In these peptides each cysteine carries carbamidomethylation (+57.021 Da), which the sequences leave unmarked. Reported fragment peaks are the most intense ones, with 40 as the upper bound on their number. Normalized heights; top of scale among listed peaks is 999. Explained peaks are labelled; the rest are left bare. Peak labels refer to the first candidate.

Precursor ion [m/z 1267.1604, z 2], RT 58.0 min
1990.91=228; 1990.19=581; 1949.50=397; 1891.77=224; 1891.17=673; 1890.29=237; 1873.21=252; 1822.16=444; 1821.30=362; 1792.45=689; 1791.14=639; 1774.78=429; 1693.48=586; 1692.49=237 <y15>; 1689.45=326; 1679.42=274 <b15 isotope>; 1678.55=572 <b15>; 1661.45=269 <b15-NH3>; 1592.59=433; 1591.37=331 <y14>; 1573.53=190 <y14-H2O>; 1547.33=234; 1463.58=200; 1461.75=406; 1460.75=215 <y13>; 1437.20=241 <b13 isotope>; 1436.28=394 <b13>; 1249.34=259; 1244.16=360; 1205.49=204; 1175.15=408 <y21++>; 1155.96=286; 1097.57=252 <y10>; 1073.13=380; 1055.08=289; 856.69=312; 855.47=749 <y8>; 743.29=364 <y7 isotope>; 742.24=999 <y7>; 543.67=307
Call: ALDSVVQQTMTDFEIIVVNDAPK (good)
PTMs: none; Chemical formula: C111H181N27O38S; Calculated monoisotopic mass: 2532.2782 Da; Matched intensity: 36%; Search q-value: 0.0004; Source protein: Glycosyltransferase involved in cell wall biosynthesis (C8U37_10238, A0A2T5IQ25); Protein positions: 21-43; Precursor neutral mass: 2532.306 Da

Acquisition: The sample was taken from Trichococcus patagoniensis. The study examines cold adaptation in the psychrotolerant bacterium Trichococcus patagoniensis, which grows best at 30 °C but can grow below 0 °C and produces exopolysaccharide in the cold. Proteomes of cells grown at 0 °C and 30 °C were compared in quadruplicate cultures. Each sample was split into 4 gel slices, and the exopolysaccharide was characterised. Sample details: strain: DSM 18806T; material: cells; treatment: growth at 30 °C; extract: French press lysate, in-gel tryptic digest; fraction: gel slice c. For digestion, trypsin was used. The fragmentation method was CID, and the measurements were made on LTQ Orbitrap. Fragments were measured at unit resolution, so match them within 0.5 m/z.